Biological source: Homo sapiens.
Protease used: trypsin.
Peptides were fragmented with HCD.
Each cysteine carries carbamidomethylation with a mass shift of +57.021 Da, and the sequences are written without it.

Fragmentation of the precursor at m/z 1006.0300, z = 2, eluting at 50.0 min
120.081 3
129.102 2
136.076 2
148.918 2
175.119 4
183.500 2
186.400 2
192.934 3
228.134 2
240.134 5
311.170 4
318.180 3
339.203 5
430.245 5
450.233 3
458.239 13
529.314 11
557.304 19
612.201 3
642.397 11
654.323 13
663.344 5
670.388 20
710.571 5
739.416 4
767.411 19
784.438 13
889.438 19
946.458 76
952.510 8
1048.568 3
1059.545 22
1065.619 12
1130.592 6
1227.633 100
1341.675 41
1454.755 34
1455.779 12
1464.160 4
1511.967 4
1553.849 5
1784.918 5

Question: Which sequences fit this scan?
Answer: [-17.0265]-QKAFVLNPAIGPEGLSGSSR (prob. 99%)

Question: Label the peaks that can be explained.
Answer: 120.081 immonium F, 175.119 y1, 228.134 internal-LN, 240.134 b2, 311.170 b3, 318.180 internal-AFV, 339.203 internal-PAIG, 430.245 a4, 458.239 b4, 529.314 a5, 557.304 b5, 642.397 a6, 663.344 y7, 670.388 b6, 767.411 b7-17, 784.438 b7, 889.438 y9, 946.458 y10, 952.510 b9, 1048.568 b10-17, 1059.545 y11, 1065.619 b10, 1130.592 y12, 1227.633 y13, 1341.675 y14, 1454.755 y15, 1553.849 y16

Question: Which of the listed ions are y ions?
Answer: y1, y7, y9, y10, y11, y12, y13, y14, y15 and y16.

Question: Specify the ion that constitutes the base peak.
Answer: The peak at m/z 1227.633 belongs to y13, i.e. the last 13 residues (PAIGPEGLSGSSR), charge 1+.

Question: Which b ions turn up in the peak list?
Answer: b2, b3, b4, b5, b6, b7, b9 and b10.